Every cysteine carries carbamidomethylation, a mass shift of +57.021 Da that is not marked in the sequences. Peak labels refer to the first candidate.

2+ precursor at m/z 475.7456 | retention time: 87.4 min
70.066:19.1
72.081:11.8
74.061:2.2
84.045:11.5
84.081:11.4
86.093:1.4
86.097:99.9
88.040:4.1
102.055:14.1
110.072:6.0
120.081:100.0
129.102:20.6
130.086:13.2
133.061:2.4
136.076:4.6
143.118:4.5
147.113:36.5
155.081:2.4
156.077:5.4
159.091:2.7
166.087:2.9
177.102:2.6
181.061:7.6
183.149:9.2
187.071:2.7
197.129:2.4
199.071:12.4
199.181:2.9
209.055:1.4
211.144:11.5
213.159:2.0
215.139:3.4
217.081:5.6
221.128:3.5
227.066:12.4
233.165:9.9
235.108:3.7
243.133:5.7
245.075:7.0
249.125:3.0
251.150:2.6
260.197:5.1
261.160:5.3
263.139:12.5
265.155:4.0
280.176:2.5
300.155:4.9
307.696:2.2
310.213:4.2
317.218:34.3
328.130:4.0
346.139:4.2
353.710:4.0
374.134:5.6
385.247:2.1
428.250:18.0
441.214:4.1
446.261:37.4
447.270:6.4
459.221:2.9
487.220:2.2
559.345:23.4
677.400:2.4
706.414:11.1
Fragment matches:
84.045,imm. E-H2O
84.081,imm. K-NH3
86.097,imm. L/I
88.040,imm. D
102.055,a1
120.081,imm. F
129.102,y1-H2O
130.086,y1-NH3
147.113,y1
187.071,int. EG
215.139,int. LE-CO
217.081,a2
227.066,b2-H2O
233.165,int. FL-CO
243.133,int. LE
245.075,b2
260.197,y2
261.160,int. FL
280.176,y5++
300.155,int. LEG
317.218,y3
353.710,y6++
374.134,b3-H2O
428.250,y4-H2O
446.261,y4
487.220,b4-H2O
559.345,y5
706.414,y6
Potential peptides:
#1 EDFLEGLK - very high, 99%
Formula: C43H67N9O15; Calculated mass: 949.4757 Da; Backbone bonds with an ion: 6 of 7; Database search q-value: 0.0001; Source protein: EF-hand domain-containing protein (NEMVEDRAFT_v1g160634, A7RMQ2); Protein's organism: Nematostella vectensis; Measured neutral mass: 949.477 Da

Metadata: Material from Nematostella vectensis was analysed. The peptides result from digestion with trypsin. The fragmentation method was HCD, and the measurements were made on Q Exactive.